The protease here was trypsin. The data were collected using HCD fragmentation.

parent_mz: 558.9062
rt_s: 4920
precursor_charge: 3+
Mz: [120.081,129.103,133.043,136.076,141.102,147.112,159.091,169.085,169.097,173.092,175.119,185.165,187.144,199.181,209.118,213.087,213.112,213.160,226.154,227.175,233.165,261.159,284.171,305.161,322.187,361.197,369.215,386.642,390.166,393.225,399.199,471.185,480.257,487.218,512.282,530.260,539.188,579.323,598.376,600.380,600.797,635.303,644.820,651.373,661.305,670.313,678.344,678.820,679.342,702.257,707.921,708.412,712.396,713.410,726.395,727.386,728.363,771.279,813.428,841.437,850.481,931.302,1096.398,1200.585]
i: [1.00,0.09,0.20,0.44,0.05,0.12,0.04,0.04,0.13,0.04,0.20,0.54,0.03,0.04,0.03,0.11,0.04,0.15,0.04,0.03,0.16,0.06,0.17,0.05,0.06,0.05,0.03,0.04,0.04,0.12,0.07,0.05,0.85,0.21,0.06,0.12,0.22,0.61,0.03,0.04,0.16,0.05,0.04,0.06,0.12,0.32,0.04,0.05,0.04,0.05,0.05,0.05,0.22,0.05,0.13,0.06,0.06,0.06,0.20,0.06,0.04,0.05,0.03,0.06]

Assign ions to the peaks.
175.12  y1
322.19  y2
393.23  y3
480.26  y4
579.32  y5
726.40  y6
813.43  y7
539.19  b4
702.26  b5
1096.40  b8
305.16  y2-17
931.30  b7-18
120.08  immonium F
133.04  immonium C(cam)
136.08  immonium Y

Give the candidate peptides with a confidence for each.
YSC[+57.0215]QYC[+57.0215]SFVSAFR, probability 99%

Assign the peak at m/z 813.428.
The ion y7 gives the peak at m/z 813.428; it corresponds to the last 7 residues (SFVSAFR), charge 1+.